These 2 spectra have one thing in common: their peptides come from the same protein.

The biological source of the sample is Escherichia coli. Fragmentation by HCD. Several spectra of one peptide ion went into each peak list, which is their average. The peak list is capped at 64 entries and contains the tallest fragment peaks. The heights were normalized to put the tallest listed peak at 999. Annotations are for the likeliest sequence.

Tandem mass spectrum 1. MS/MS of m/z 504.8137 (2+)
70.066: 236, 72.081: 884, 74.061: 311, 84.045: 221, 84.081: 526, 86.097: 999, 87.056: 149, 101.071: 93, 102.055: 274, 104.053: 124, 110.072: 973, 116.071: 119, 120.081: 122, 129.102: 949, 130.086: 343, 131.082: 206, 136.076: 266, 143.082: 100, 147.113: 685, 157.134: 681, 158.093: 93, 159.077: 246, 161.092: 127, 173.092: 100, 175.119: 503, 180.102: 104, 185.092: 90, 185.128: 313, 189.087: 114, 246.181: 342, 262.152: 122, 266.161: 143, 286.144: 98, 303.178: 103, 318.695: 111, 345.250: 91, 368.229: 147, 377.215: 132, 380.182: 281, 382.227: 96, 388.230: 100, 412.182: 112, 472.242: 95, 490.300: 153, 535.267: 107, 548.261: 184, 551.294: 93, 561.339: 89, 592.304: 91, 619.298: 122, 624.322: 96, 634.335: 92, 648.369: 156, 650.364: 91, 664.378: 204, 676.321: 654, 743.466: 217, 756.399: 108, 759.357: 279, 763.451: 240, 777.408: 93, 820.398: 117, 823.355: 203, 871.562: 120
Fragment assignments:
m/z 72.08: immonium V
m/z 84.08: immonium K-NH3
m/z 86.10: immonium L/I
m/z 110.07: immonium H
m/z 129.10: y1-H2O
m/z 130.09: y1-NH3
m/z 147.11: y1
m/z 246.18: y2
m/z 266.16: b2
m/z 286.14: internal DVA
m/z 345.25: y3
m/z 382.23: b7++
m/z 551.29: b5
m/z 664.38: b6
m/z 743.47: y7
m/z 763.45: b7
m/z 871.56: y8
Proposed peptide: HKDVAIVVK
Conf.: 0.99

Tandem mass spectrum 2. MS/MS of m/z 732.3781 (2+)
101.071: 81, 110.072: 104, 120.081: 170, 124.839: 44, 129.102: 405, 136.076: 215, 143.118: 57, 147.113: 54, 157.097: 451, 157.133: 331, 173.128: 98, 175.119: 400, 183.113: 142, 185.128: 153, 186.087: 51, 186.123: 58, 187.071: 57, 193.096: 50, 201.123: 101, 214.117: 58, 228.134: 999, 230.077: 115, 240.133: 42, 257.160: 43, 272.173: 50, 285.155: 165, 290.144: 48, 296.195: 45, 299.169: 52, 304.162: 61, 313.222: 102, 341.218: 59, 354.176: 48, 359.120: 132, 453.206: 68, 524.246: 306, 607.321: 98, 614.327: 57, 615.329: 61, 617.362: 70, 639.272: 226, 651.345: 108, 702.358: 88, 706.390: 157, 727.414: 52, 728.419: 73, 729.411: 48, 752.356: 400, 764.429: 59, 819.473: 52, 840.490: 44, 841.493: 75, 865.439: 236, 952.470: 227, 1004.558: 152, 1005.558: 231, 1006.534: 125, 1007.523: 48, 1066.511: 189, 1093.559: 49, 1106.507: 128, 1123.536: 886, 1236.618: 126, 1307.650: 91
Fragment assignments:
m/z 129.10: a2
m/z 136.08: immonium Y
m/z 157.10: b2
m/z 157.13: internal AI-CO
m/z 173.13: internal SI-CO
m/z 175.12: y1
m/z 183.11: internal SI-H2O
m/z 185.13: internal AI
m/z 187.07: internal DA
m/z 201.12: internal SI
m/z 228.13: b3
m/z 285.16: internal IGN
m/z 290.14: y2
m/z 313.22: a4
m/z 341.22: b4
m/z 453.21: y3
m/z 524.25: y4
m/z 639.27: y5
m/z 752.36: y6
m/z 865.44: y7
m/z 952.47: y8
m/z 1066.51: y9
m/z 1106.51: y10-NH3
m/z 1123.54: y10
m/z 1236.62: y11
m/z 1307.65: y12
Proposed peptide: GVAIGNSILDAYDR
Conf.: 0.99

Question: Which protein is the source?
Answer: Bifunctional purine biosynthesis protein PurH (purH, P15639).

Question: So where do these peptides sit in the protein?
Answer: HKDVAIVVK (141-149), GVAIGNSILDAYDR (293-306).

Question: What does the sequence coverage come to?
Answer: They cover 4% of the protein, 23 of its 529 residues.